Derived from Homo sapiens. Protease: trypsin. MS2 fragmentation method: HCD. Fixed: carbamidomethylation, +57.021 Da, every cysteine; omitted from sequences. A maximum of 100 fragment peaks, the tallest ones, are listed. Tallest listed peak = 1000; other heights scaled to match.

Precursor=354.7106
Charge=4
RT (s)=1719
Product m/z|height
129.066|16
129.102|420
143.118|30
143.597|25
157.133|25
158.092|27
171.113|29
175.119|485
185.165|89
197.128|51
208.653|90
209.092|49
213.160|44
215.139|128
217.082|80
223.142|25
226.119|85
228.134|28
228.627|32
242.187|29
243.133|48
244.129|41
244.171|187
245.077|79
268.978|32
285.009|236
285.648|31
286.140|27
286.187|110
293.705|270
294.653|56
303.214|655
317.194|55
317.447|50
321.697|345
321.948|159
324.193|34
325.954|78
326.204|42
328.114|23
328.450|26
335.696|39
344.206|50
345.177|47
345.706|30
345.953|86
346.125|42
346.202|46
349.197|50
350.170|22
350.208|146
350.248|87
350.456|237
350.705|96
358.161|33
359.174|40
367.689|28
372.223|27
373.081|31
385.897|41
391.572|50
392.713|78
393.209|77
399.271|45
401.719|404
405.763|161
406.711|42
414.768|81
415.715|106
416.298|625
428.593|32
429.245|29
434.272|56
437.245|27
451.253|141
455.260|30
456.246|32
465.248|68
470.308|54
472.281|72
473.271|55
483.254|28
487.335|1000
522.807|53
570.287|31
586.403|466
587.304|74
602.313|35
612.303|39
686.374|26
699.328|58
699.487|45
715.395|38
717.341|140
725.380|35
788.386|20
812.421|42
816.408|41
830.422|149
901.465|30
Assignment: DKKTDEIVALKR
Est. probability: 0.99
Not ruled out: nothing close
Formula: C61H110N18O20; Precursor error: -0.8 ppm; Observed mass: 1414.813 Da
Peaks accounted for: 143.118 (internal VA-CO), 143.597 (y2-NH3^2+), 158.092 (y1-NH3), 171.113 (internal VA), 175.119 (y1), 185.165 (internal IV-CO), 208.653 (y3^2+), 213.160 (internal IV), 215.139 (internal EI-CO), 217.082 (internal TD), 226.119 (b2-H2O), 228.134 (b4-H2O^2+), 228.627 (b4-NH3^2+), 242.187 (internal LK), 243.133 (internal EI), 244.129 (b2), 244.171 (y4^2+), 245.077 (internal DE), 285.648 (b5-H2O^2+), 286.140 (b5-NH3^2+), 286.187 (y2-NH3), 293.705 (y5^2+), 294.653 (b5^2+), 303.214 (y2), 325.954 (y11^4+), 326.204 (y11^4+ isotope), 328.114 (internal TDE-H2O), 345.177 (internal KTD), 346.125 (internal TDE), 350.170 (b6-H2O^2+), 350.208 (parent-H2O^4+), 350.248 (y6^2+), 350.456 (parent-NH3^4+), 350.705 (parent-NH3^4+ isotope), 358.161 (internal DEI), 359.174 (b6^2+), 372.223 (b3), 391.572 (y10^3+), 399.271 (y3-NH3), 405.763 (y7-H2O^2+), 406.711 (b7-H2O^2+), 414.768 (y7^2+), 415.715 (b7^2+), 416.298 (y3), 434.272 (y11^3+), 455.260 (b4-H2O), 456.246 (b4-NH3), 465.248 (b8^2+), 470.308 (y4-NH3), 472.281 (y8^2+), 473.271 (b4), 487.335 (y4), 522.807 (y9^2+), 570.287 (b5-H2O), 586.403 (y5), 699.328 (b6-H2O), 699.487 (y6), 717.341 (b6), 812.421 (b7-H2O), 830.422 (b7)